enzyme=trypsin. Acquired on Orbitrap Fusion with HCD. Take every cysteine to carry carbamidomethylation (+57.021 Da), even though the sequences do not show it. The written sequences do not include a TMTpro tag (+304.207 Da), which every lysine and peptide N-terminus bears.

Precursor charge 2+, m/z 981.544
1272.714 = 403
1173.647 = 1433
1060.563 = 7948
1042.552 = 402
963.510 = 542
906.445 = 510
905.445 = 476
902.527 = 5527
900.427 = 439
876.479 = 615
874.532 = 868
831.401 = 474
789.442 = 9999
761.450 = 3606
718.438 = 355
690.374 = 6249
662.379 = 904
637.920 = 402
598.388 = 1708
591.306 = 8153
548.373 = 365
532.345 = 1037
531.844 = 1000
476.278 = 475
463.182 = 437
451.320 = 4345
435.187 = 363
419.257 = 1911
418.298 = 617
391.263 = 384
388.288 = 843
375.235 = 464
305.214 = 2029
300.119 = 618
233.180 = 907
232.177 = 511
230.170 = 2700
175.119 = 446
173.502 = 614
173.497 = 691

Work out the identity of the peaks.
y1 +K = 451.320, y2 +F = 598.388, y3 +Y = 761.450, y4 +D = 876.479, y5 +S = 963.510, y6 +P = 1060.563, y7 +I = 1173.647, y8 +V = 1272.714, b1 +N = 419.257, b2 +G = 476.278, b3 +D = 591.306, b4 +V = 690.374, b5 +V = 789.442, b6 +I = 902.527, y6-H2O = 1042.552, a1 = 391.263, a4 = 662.379, a6 = 874.532, internal PSD = 300.119, internal PSDY = 463.182, whole tag = 305.214

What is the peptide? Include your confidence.
NGDVVIPSDYFK (secure, 99%)

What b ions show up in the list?
b1, b2, b3, b4, b5 and b6.

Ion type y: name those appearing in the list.
y1, y2, y3, y4, y5, y6, y7 and y8.

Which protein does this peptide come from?
Neogenin (Neo1, P97603), residues 346 to 357.

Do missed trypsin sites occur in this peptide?
No missed cleavages.